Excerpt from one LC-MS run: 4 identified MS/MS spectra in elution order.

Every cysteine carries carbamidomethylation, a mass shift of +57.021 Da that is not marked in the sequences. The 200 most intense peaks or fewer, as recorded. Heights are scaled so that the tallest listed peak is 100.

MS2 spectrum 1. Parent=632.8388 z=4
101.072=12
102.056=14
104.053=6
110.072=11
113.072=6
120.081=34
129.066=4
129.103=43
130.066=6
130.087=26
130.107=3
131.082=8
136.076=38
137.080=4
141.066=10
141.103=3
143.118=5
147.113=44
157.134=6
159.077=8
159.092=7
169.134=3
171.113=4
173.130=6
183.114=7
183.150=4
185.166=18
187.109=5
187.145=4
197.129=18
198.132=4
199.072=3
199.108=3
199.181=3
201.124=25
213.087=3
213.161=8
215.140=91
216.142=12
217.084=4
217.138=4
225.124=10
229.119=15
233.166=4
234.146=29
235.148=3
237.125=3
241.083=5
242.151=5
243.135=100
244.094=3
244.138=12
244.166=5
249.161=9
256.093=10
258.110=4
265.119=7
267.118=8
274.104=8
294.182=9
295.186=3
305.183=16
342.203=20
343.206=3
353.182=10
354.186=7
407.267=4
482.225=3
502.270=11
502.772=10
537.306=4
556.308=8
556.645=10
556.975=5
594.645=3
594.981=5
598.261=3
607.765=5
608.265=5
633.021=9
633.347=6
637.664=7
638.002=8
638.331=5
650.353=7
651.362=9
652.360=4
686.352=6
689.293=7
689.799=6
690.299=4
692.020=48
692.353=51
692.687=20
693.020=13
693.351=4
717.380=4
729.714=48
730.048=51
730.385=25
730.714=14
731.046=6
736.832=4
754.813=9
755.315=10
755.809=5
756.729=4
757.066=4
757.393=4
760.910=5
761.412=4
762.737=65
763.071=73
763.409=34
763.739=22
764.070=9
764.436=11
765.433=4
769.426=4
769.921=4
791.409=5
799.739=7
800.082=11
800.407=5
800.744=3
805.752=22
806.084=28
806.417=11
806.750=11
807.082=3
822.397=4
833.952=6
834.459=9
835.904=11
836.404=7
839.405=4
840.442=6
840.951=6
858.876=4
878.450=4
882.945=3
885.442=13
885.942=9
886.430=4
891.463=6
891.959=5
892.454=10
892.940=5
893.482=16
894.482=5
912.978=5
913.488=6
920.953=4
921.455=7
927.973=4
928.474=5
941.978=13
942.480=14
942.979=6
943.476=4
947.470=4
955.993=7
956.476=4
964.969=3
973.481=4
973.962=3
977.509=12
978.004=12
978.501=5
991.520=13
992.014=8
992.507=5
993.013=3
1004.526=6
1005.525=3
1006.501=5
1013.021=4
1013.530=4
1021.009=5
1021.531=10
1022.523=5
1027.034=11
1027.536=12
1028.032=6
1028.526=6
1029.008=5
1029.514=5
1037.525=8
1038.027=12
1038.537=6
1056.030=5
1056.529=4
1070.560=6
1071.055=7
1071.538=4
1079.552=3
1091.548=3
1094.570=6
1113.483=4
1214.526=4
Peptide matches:
  IEVLYEDEGFRSRQFAALVASK, 99%
Matched intensity: 61% | Protein: 26S proteasome non-ATPase regulatory subunit 1 (PSMD1, Q99460) | Species: Homo sapiens
Peak labels:
| m/z | ion |
|---|---|
| 147.113 | y1 +K |
| 234.146 | y2 +S |
| 305.183 | y3 +A |
| 833.952 | y15++ |
| 556.308 | y15+++ |
| 891.463 | y16++ +D |
| 594.645 | y16+++ |
| 955.993 | y17++ +E |
| 637.664 | y17+++ |
| 1037.525 | y18++ +Y |
| 692.020 | y18+++ |
| 729.714 | y19+++ +L |
| 762.737 | y20+++ +V |
| 805.752 | y21+++ +E |
| 243.135 | b2 +IE |
| 342.203 | b3 +V |
| 1006.501 | b17++ |
| 129.103 | y1-H2O |
| 130.087 | y1-NH3 |
| 537.306 | y10-NH3++ |
| 1029.008 | y18-NH3++ |
| 225.124 | b2-H2O |
| 215.140 | a2 |
| 131.082 | internal-AS-CO |
| 141.066 | internal-AS-H2O |
| 143.118 | internal-VA-CO |
| 159.077 | internal-AS |
| 171.113 | internal-VA |
| 185.166 | internal-VL-CO |
| 201.124 | internal-EV-CO |
| 213.161 | internal-VL |
| 229.119 | internal-EV |
| 101.072 | immonium Q |
| 102.056 | immonium E |
| 120.081 | immonium F |
| 136.076 | immonium Y |
| 130.107 | y1-H2O isotope |
| 137.080 | immonium Y isotope |
| 216.142 | a2 isotope |
| 235.148 | y2 isotope |
| 244.138 | b2 isotope |
| 343.206 | b3 isotope |
| 556.645 | y15+++ isotope |
| 556.975 | y15+++ 2nd isotope |
| 594.981 | y16+++ isotope |
| 638.002 | y17+++ isotope |
| 638.331 | y17+++ 2nd isotope |
| 692.353 | y18+++ isotope |
| 692.687 | y18+++ 2nd isotope |
| 693.020 | y18+++ 3rd isotope |
| 730.048 | y19+++ isotope |
| 730.385 | y19+++ 2nd isotope |
| 730.714 | y19+++ 3rd isotope |
| 763.071 | y20+++ isotope |
| 763.409 | y20+++ 2nd isotope |
| 763.739 | y20+++ 3rd isotope |
| 806.084 | y21+++ isotope |
| 806.417 | y21+++ 2nd isotope |
| 806.750 | y21+++ 3rd isotope |
| 834.459 | y15++ isotope |
| 891.959 | y16++ isotope |
| 892.454 | y16++ 2nd isotope |
| 1029.514 | y18-NH3++ isotope |
| 1038.027 | y18++ isotope |
| 1038.537 | y18++ 2nd isotope |

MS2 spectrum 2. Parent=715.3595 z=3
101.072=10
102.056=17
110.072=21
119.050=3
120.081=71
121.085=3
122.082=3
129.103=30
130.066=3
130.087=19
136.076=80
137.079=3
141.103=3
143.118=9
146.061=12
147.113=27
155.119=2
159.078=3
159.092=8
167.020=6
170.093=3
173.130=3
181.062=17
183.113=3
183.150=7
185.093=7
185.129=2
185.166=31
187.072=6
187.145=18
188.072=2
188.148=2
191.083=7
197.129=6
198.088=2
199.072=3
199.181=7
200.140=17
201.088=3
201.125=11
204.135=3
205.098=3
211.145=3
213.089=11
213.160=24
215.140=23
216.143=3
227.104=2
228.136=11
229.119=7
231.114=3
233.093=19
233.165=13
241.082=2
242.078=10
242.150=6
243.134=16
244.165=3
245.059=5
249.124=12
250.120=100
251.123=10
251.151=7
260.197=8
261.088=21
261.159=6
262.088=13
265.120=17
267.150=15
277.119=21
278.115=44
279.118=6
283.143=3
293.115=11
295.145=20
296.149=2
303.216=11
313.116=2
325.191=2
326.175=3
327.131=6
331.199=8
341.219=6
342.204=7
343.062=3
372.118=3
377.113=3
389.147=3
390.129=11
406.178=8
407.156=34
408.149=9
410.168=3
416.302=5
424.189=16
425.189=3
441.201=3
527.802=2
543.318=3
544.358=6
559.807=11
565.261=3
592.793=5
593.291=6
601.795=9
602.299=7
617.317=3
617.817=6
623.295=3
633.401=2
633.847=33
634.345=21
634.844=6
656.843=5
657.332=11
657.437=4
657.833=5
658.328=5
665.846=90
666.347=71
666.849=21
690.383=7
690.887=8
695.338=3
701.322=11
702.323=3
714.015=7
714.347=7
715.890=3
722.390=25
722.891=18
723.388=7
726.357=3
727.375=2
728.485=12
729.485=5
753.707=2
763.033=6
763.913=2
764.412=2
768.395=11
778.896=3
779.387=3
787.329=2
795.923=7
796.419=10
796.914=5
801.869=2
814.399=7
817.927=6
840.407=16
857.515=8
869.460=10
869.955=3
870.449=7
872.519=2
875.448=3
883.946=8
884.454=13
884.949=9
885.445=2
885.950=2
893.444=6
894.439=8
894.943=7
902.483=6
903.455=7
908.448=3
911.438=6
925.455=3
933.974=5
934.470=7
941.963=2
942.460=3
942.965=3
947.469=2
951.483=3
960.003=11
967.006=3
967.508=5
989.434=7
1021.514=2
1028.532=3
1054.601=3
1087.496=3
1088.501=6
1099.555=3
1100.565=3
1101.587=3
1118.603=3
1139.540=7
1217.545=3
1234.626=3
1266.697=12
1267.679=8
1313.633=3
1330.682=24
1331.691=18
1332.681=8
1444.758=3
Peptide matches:
  NYEFFLPDNM(+15.99)EALQIRK, 99%
Matched intensity: 61% | Protein: 6-phosphofructo-2-kinase/fructose-2,6-bisphosphatase 1 (PFKFB1, P16118) | Species: Homo sapiens
Peak labels:
| m/z | ion |
|---|---|
| 147.113 | y1 +K |
| 303.216 | y2 +R |
| 416.302 | y3 +I |
| 544.358 | y4 +Q |
| 657.437 | y5 +L |
| 728.485 | y6 +A |
| 857.515 | y7 +E |
| 1118.603 | y9 +NM(+15.99) |
| 559.807 | y9++ |
| 617.317 | y10++ +D |
| 1330.682 | y11 +P |
| 665.846 | y11++ |
| 722.390 | y12++ +L |
| 795.923 | y13++ +F |
| 869.460 | y14++ +F |
| 933.974 | y15++ +E |
| 278.115 | b2 +NY |
| 407.156 | b3 +E |
| 911.438 | b7 |
| 129.103 | y1-H2O |
| 130.087 | y1-NH3 |
| 200.140 | y3-NH3++ |
| 1054.601 | y9-CH4SO |
| 1101.587 | y9-NH3 |
| 633.847 | y11-CH4SO++ |
| 656.843 | y11-H2O++ |
| 657.332 | y11-NH3++ |
| 925.455 | y15-NH3++ |
| 261.088 | b2-NH3 |
| 389.147 | b3-H2O |
| 390.129 | b3-NH3 |
| 250.120 | a2 |
| 183.150 | internal-LP-CO |
| 185.093 | internal-PD-CO |
| 185.129 | internal-AL |
| 201.088 | internal-EA |
| 211.145 | internal-LP |
| 213.089 | internal-PD |
| 233.165 | internal-FL-CO |
| 242.150 | internal-LQ |
| 249.124 | internal-EF-CO |
| 261.159 | internal-FL |
| 262.088 | internal-NM(+15.99) |
| 265.120 | internal-YE-CO |
| 267.150 | internal-FF-CO |
| 277.119 | internal-EF |
| 293.115 | internal-YE |
| 295.145 | internal-FF |
| 326.175 | internal-LPD |
| 327.131 | internal-PDN |
| 377.113 | internal-DNM(+15.99) |
| 406.178 | internal-EFF-H2O |
| 424.189 | internal-EFF |
| 101.072 | immonium Q |
| 102.056 | immonium E |
| 120.081 | immonium F |
| 136.076 | immonium Y |
| 121.085 | immonium F isotope |
| 137.079 | immonium Y isotope |
| 251.123 | a2 isotope |
| 279.118 | b2 isotope |
| 296.149 | internal-FF isotope |
| 425.189 | internal-EFF isotope |
| 634.345 | y11-CH4SO++ isotope |
| 634.844 | y11-CH4SO++ 2nd isotope |
| 657.833 | y11-NH3++ isotope |
| 666.347 | y11++ isotope |
| 666.849 | y11++ 2nd isotope |
| 722.891 | y12++ isotope |
| 723.388 | y12++ 2nd isotope |
| 729.485 | y6 isotope |
| 796.419 | y13++ isotope |
| 796.914 | y13++ 2nd isotope |
| 869.955 | y14++ isotope |
| 934.470 | y15++ isotope |
| 1331.691 | y11 isotope |

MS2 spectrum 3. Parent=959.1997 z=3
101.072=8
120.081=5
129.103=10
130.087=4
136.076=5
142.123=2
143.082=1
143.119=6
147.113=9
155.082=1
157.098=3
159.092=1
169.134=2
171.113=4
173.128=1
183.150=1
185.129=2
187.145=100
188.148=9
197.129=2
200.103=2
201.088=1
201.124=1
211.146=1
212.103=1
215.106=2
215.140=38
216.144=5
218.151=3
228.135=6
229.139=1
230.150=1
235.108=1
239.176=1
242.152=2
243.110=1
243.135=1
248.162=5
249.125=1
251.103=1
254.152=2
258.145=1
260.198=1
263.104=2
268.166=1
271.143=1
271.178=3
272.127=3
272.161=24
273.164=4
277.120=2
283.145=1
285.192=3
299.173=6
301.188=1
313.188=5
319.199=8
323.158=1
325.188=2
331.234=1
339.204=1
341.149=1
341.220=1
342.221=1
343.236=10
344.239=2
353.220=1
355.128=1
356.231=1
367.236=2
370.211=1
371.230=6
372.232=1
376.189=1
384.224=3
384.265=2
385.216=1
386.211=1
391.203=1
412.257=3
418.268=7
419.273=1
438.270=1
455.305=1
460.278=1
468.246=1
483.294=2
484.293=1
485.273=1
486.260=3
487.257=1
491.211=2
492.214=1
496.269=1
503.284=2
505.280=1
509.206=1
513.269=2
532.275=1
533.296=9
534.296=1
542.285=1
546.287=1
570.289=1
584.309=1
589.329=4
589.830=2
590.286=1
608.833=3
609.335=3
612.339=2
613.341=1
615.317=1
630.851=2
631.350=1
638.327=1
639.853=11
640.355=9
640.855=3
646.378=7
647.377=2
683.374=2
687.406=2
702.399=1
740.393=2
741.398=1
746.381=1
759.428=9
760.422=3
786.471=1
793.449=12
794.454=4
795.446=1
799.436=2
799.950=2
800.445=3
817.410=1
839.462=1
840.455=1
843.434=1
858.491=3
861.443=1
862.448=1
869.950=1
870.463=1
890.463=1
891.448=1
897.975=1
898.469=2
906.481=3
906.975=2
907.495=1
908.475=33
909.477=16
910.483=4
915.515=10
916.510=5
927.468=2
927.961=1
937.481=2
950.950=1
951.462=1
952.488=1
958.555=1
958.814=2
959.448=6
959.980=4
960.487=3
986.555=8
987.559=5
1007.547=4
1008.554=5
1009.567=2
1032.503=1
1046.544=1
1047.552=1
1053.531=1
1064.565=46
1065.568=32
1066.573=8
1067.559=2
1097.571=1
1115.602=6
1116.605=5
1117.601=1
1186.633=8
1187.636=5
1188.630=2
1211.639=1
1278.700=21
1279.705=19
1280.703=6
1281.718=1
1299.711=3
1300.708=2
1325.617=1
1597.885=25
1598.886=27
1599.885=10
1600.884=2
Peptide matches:
  (+43.01)-RGLCGTVLIHKVAGALAEAGVGLEEIAK, 90%
Matched intensity: 32% | Protein: Triokinase/FMN cyclase (TKFC, Q3LXA3) | Species: Homo sapiens
Peak labels:
| m/z | ion |
|---|---|
| 147.113 | y1 +K |
| 218.151 | y2 +A |
| 331.234 | y3 +I |
| 460.278 | y4 +E |
| 589.329 | y5 +E |
| 702.399 | y6 +L |
| 759.428 | y7 +G |
| 858.491 | y8 +V |
| 915.515 | y9 +G |
| 986.555 | y10 +A |
| 1115.602 | y11 +E |
| 1186.633 | y12 +A |
| 1299.711 | y13 +L |
| 1597.885 | y17 |
| 799.436 | y17++ |
| 1278.700 | b11 |
| 639.853 | b11++ |
| 129.103 | y1-H2O |
| 130.087 | y1-NH3 |
| 201.124 | y2-NH3 |
| 485.273 | y10-NH3++ |
| 1097.571 | y11-H2O |
| 630.851 | b11-H2O++ |
| 200.103 | internal-AGA |
| 228.135 | internal-VAG |
| 242.152 | internal-GAL |
| 258.145 | internal-GTV |
| 272.127 | internal-AEA |
| 299.173 | internal-VAGA |
| 313.188 | internal-AGAL |
| 356.231 | internal-KVAG |
| 371.230 | internal-GTVL |
| 229.139 | internal-VAG isotope |
| 372.232 | internal-GTVL isotope |
| 631.350 | b11-H2O++ isotope |
| 640.355 | b11++ isotope |
| 640.855 | b11++ 2nd isotope |
| 987.559 | y10 isotope |
| 1116.605 | y11 isotope |
| 1117.601 | y11 2nd isotope |
| 1187.636 | y12 isotope |
| 1188.630 | y12 2nd isotope |
| 1279.705 | b11 isotope |
| 1280.703 | b11 2nd isotope |
| 1300.708 | y13 isotope |
| 1598.886 | y17 isotope |
| 1599.885 | y17 2nd isotope |
| 1600.884 | y17 3rd isotope |

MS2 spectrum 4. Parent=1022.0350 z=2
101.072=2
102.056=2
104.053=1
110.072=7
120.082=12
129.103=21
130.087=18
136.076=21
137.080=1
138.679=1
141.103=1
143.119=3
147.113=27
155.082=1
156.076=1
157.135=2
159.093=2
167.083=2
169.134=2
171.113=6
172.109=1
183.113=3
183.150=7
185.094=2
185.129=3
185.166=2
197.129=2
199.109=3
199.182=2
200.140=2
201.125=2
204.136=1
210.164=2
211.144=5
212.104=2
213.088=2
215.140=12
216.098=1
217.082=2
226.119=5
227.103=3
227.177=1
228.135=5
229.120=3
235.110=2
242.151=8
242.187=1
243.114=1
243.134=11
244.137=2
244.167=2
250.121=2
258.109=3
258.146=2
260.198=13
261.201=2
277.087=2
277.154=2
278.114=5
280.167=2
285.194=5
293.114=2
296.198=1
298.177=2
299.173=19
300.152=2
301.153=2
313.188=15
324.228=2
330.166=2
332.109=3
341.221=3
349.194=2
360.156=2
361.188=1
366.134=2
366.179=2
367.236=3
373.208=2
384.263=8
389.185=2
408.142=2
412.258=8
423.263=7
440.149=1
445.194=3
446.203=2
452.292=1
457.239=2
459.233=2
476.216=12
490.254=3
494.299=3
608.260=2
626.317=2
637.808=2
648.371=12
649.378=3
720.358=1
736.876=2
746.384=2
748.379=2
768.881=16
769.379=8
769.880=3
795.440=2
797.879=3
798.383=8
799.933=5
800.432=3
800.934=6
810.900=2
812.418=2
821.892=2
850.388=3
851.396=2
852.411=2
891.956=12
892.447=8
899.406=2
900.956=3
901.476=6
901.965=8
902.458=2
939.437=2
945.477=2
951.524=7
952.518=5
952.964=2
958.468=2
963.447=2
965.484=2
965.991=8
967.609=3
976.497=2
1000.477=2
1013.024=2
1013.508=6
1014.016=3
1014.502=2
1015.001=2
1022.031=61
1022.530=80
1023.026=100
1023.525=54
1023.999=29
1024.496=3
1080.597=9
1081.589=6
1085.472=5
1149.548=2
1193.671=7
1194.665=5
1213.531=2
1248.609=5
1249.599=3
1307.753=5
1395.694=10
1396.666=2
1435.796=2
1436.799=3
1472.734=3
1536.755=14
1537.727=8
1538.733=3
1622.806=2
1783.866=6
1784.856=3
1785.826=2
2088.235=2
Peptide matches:
  LESDYEILERFPGAYLK, 99%
Matched intensity: 57% | Protein: Isoleucine--tRNA ligase, cytoplasmic (IARS1, P41252) | Species: Homo sapiens
Peak labels:
| m/z | ion |
|---|---|
| 147.113 | y1 +K |
| 260.198 | y2 +L |
| 423.263 | y3 +Y |
| 494.299 | y4 +A |
| 648.371 | y6 +PG |
| 795.440 | y7 +F |
| 1080.597 | y9 +ER |
| 1193.671 | y10 +L |
| 1435.796 | y12 +EI |
| 799.933 | y13++ +Y |
| 900.956 | y15++ +SD |
| 965.484 | y16++ +E |
| 243.134 | b2 +LE |
| 330.166 | b3 +S |
| 445.194 | b4 +D |
| 608.260 | b5 +Y |
| 850.388 | b7 +EI |
| 1248.609 | b10 +LER |
| 1395.694 | b11 +F |
| 810.900 | b14++ +PGA |
| 1783.866 | b15 +Y |
| 129.103 | y1-H2O |
| 130.087 | y1-NH3 |
| 242.187 | y2-H2O |
| 891.956 | y15-H2O++ |
| 215.140 | a2 |
| 1013.024 | p-H2O++ |
| 1013.508 | p-NH3++ |
| 1022.031 | p++ |
| 226.119 | internal-PGA |
| 332.109 | internal-ESD |
| 389.185 | internal-PGAY |
| 408.142 | internal-DYE |
| 102.056 | immonium E |
| 120.082 | immonium F |
| 136.076 | immonium Y |
| 137.080 | immonium Y isotope |
| 244.137 | b2 isotope |
| 261.201 | y2 isotope |
| 649.378 | y6 isotope |
| 800.432 | y13++ isotope |
| 851.396 | b7 isotope |
| 1014.016 | p-NH3++ isotope |
| 1022.530 | p++ isotope |
| 1023.026 | p++ 2nd isotope |
| 1023.525 | p++ 3rd isotope |
| 1194.665 | y10 isotope |
| 1436.799 | y12 isotope |
| 1784.856 | b15 isotope |

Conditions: The sample under study is from Homo sapiens. Sample conditions: method: Q Exactive, LC-MS/MS. Digest: trypsin. The spectra were recorded with HCD fragmentation.